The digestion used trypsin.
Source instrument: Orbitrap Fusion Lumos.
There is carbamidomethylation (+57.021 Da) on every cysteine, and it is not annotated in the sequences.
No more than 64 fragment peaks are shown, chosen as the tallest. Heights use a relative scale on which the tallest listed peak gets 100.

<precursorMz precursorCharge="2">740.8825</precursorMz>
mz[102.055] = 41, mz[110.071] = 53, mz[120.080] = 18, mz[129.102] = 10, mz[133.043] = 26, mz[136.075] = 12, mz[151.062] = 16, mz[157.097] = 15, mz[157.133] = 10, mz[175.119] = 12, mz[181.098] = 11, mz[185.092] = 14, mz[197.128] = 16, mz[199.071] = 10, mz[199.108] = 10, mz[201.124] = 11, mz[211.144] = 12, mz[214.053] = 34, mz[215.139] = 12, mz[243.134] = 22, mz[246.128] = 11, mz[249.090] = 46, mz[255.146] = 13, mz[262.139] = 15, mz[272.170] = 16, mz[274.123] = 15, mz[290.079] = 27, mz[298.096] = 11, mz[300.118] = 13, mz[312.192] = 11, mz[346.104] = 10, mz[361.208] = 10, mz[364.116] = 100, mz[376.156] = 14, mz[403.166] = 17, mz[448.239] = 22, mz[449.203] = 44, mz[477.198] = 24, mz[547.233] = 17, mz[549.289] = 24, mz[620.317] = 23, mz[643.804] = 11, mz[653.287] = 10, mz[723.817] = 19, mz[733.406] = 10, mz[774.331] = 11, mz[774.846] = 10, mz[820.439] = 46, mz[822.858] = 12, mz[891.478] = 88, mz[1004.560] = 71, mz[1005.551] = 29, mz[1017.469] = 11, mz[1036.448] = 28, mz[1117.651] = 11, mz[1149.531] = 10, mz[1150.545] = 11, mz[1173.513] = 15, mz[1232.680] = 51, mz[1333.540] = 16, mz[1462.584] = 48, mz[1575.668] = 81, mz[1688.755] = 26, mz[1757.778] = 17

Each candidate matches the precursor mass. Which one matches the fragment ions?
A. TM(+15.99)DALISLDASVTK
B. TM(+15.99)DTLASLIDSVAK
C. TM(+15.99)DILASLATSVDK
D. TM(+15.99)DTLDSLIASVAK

C (TM(+15.99)DILASLATSVDK).

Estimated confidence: confident
Peaks accounted for:
y1-H2O+: 129.102
b2-CH4SO+: 185.092
b2+: 249.090
y2+: 262.139
b3-CH4SO+: 300.118
b3-H2O+: 346.104
y3+: 361.208
b3+: 364.116
int. M(+15.99)DI: 376.156
y4+: 448.239
a4+: 449.203
b4+: 477.198
y5+: 549.289
y6+: 620.317
y7+: 733.406
y8+: 820.439
y9+: 891.478
y10+: 1004.560
y11+: 1117.651
y12+: 1232.680